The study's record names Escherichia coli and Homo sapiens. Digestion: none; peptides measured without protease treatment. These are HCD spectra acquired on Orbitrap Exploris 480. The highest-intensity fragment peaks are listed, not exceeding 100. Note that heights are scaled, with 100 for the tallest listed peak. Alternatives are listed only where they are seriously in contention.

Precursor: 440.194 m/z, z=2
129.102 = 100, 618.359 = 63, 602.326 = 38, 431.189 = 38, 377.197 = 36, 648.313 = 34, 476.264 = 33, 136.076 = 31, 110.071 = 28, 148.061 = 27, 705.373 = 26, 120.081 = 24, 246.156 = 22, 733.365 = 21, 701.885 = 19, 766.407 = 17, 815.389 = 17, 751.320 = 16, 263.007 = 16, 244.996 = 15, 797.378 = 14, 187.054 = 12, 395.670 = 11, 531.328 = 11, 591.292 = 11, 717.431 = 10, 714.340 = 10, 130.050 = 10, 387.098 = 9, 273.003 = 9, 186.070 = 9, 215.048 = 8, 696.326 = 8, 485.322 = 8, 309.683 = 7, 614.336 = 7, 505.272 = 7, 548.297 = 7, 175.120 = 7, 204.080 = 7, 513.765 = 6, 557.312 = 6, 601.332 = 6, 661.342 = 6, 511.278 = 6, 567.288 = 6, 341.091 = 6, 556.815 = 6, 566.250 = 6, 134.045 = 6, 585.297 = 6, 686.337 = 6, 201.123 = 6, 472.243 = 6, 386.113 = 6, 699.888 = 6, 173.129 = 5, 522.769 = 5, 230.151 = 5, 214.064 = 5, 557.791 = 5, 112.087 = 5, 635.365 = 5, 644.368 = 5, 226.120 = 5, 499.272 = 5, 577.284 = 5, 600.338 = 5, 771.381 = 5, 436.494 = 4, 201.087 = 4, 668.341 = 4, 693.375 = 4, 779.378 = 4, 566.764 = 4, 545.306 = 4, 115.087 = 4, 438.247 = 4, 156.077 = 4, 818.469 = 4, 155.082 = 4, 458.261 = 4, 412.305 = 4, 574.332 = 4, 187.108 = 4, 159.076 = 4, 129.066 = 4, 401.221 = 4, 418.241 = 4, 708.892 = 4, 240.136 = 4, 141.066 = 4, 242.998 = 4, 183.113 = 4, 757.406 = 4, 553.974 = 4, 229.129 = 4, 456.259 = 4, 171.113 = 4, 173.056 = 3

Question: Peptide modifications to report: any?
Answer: Modifications to report: none.

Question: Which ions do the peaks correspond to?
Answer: 112.087 (Imm-R-NH3), 204.080 (a2), 214.064 (b2-H2O), 215.048 (b2-NH3), 229.129 (y2-NH3), 246.156 (y2), 377.197 (y3), 386.113 (b4-H2O), 387.098 (b4-NH3), 395.670 (b7^2), 431.189 (prec-H2O^2), 476.264 (y4), 591.292 (y5), 648.313 (y6), 751.320 (y7)

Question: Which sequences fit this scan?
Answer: QCGDVMRA
Estimated confidence: high, 99%
Runners-up: none
Likely also present: TKEGIREETVSLRKD/4 at m/z 440.99, with 134.045 (y1), 230.151 (b2), 418.241 (y3), 531.328 (y4), 618.359 (y5), 818.469 (y7)